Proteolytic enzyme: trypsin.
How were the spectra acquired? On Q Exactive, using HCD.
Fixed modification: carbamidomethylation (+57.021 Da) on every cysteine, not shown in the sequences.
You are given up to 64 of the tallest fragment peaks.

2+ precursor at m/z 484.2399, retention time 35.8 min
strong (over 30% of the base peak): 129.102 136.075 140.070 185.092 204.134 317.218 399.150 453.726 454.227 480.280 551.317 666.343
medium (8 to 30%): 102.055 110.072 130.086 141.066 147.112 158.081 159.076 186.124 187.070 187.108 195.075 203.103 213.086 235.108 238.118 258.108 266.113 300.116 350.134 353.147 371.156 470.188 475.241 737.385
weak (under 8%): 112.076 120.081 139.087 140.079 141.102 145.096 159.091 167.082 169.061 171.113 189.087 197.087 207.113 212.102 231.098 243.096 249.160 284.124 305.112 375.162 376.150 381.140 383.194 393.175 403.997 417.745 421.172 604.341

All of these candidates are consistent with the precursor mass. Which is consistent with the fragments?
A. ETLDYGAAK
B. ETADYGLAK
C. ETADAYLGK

C, peptide ETADAYLGK. Matched b and y ions stand at 3 for A, 5 for B and 8 for C.

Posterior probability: 99%
What each peak is:
m/z 102.055: a1
m/z 129.102: y1-18
m/z 130.086: y1-17
m/z 136.075: imm(Y)
m/z 147.112: y1
m/z 159.076: internal AD-28
m/z 171.113: internal LG
m/z 186.124: y2-18
m/z 187.070: internal AD
m/z 187.108: y2-17
m/z 203.103: a2
m/z 204.134: y2
m/z 207.113: internal AY-28
m/z 213.086: b2-18
m/z 231.098: b2
m/z 235.108: internal AY
m/z 258.108: internal ADA
m/z 284.124: b3-18
m/z 317.218: y3
m/z 350.134: internal DAY
m/z 399.150: b4-18
m/z 421.172: internal ADAY
m/z 470.188: b5-18
m/z 480.280: y4
m/z 551.317: y5
m/z 666.343: y6
m/z 737.385: y7